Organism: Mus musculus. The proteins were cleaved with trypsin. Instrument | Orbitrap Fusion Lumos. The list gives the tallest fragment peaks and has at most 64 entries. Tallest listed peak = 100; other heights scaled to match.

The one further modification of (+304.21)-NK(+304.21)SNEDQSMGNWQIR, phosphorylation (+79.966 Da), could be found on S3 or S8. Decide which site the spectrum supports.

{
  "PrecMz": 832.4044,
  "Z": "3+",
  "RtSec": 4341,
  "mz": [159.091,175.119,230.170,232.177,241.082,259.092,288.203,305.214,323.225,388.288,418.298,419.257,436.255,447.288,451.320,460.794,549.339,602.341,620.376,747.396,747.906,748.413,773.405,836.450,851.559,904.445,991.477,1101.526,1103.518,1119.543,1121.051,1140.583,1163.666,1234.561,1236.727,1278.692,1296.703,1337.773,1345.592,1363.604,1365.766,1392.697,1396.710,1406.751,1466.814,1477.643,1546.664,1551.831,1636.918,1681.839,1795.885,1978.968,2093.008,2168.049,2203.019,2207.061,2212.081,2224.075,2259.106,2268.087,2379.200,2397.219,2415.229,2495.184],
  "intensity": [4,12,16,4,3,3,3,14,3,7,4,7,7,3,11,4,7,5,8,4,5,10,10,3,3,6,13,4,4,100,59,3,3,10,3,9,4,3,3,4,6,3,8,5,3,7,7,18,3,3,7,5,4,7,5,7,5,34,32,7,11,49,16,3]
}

Looking at y9 at 1119.543, y10 at 1234.561 and y12 at 1477.643, the match is with S3, not with S8. The site is S3, that is, (+304.21)-NK(+304.21)S(+79.97)NEDQSMGNWQIR.

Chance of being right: 0.99
Annotation: 159.091 [imm. W], 175.119 [y1], 288.203 [y2], 305.214 [whole tag], 419.257 [b1], 460.794 [b3-H3PO4²⁺], 602.341 [y4], 747.396 [b8-H3PO4²⁺], 773.405 [y6], 851.559 [b2], 904.445 [y7], 991.477 [y8], 1101.526 [y9-H2O], 1119.543 [y9], 1163.666 [b5-H3PO4], 1234.561 [y10], 1278.692 [b6-H3PO4], 1345.592 [y11-H2O], 1363.604 [y11], 1406.751 [b7-H3PO4], 1477.643 [y12], 1546.664 [y13-H3PO4], 1681.839 [b10-H3PO4], 1795.885 [b11-H3PO4], 1978.968 [y14-H3PO4], 2495.184 [p]